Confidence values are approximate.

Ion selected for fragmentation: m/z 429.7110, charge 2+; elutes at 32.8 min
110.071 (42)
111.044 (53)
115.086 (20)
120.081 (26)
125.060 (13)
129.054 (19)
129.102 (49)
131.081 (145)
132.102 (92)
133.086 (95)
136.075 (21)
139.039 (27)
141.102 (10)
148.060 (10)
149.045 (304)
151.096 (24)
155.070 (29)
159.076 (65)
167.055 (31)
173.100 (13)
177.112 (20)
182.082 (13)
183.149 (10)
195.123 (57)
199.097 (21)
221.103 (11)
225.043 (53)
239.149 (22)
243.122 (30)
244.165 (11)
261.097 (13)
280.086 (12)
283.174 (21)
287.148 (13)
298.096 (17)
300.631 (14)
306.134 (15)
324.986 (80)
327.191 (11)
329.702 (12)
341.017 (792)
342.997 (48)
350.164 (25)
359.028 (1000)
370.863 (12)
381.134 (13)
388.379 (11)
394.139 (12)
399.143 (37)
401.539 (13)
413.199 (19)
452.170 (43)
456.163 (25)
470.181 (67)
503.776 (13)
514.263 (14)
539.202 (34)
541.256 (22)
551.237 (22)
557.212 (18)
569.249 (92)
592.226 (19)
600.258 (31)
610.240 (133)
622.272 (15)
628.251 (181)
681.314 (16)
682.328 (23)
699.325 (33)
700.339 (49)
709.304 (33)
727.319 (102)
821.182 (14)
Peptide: SACGHTAVL
Conf.: 0.95
PTMs: none
Calculated mass: 857.4065 Da
Intensity explained: 23%
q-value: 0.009
Precursor neutral mass: 857.407 Da
Fragment ions:
132.102  y1
700.339  y7
159.076  b2
456.163  b5
557.212  b6
628.251  b7
727.319  b8
682.328  y7-H2O
539.202  b6-H2O
610.240  b7-H2O
709.304  b8-H2O
131.081  a2
600.258  a7
699.325  a8
298.096  int. CGH
399.143  int. CGHT
110.071  imm H

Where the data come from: Species: Homo sapiens. Recorded for this sample: strain: CAMA-1; material: cell line; health: breast adenocarcinoma (HR+); treatment: abemaciclib. Was there a digestion step? No, the peptides were measured without protease treatment. The instrument used was LTQ FT.